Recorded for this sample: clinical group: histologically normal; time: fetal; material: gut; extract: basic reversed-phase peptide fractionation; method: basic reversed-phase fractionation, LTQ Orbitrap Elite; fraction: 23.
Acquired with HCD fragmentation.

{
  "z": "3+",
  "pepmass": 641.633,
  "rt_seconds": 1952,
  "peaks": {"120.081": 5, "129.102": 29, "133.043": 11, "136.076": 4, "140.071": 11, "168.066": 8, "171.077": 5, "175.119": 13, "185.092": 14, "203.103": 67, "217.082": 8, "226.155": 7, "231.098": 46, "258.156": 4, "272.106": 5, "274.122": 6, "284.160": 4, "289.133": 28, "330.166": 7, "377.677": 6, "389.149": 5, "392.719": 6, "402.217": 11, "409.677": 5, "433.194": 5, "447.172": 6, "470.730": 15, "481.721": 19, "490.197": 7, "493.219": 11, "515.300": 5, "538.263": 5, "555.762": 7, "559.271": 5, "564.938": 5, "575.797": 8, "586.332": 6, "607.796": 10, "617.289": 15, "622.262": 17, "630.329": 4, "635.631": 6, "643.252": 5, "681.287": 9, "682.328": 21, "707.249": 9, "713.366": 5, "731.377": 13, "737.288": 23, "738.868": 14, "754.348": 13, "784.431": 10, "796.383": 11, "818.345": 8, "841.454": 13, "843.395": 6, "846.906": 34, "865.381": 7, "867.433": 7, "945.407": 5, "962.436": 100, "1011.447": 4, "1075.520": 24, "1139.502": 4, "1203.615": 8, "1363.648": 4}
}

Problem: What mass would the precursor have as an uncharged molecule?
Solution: The value is 1921.877 Da, the product of (m/z − 1.00728) and 3.

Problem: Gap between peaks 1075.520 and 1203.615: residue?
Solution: Gap of 128.095 observed, consistent with residue mass 128.095 for lysine (K).

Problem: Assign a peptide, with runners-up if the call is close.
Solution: TETDIC[Carbamidomethyl]KLPKDEGTC[Carbamidomethyl]R
How sure: 90%

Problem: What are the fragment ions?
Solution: 133.043: imm C(cam); 175.119: y1; 203.103: a2; 217.082: internal TD; 226.155: internal PK; 231.098: b2; 274.122: internal IC[Carbamidomethyl]; 289.133: internal C[Carbamidomethyl]K; 330.166: internal TDI; 389.149: internal DIC[Carbamidomethyl]; 402.217: internal IC[Carbamidomethyl]K; 433.194: y7 2+; 447.172: b4; 481.721: y8 2+; 490.197: internal TDIC[Carbamidomethyl]; 493.219: y4; 515.300: internal IC[Carbamidomethyl]KL; 538.263: y9 2+; 564.938: y14 3+; 622.262: y5; 635.631: parent-H2O 3+; 682.328: y11 2+; 737.288: y6; 738.868: y12 2+; 796.383: y13 2+; 846.906: y14 2+; 865.381: y7; 945.407: y8-NH3; 962.436: y8; 1075.520: y9; 1203.615: y10; 1363.648: y11